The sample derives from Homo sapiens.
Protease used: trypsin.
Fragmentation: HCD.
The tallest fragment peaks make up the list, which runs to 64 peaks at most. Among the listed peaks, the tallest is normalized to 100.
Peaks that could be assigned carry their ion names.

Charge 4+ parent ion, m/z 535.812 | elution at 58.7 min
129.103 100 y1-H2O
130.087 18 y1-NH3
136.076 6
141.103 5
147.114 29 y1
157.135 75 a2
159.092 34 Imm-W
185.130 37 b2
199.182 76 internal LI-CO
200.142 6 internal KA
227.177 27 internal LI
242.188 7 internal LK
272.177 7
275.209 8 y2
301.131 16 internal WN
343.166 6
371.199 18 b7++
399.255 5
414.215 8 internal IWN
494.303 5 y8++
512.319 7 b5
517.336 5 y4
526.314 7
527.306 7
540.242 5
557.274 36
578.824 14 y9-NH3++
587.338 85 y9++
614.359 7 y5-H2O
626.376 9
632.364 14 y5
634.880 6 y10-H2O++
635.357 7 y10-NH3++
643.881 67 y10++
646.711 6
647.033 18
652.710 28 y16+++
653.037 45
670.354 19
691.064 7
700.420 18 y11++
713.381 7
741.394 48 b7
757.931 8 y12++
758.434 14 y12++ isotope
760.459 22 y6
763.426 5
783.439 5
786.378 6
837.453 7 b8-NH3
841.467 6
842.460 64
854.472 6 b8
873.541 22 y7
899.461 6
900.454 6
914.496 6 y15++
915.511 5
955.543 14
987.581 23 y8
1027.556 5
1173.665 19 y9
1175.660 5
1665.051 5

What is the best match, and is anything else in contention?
{"ALKAQNDLIWNIKDELKK": "99%"}

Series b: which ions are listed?
b2, b5, b7 and b8.

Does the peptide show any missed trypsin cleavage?
The chain stayed uncut after K3, K13 and K17, which makes 3.

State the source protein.
Poly [ADP-ribose] polymerase 1 (PARP1, P09874), residues 237 to 254.

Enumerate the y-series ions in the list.
y1, y2, y4, y5, y6, y7, y8, y9, y10, y11, y12, y15 and y16.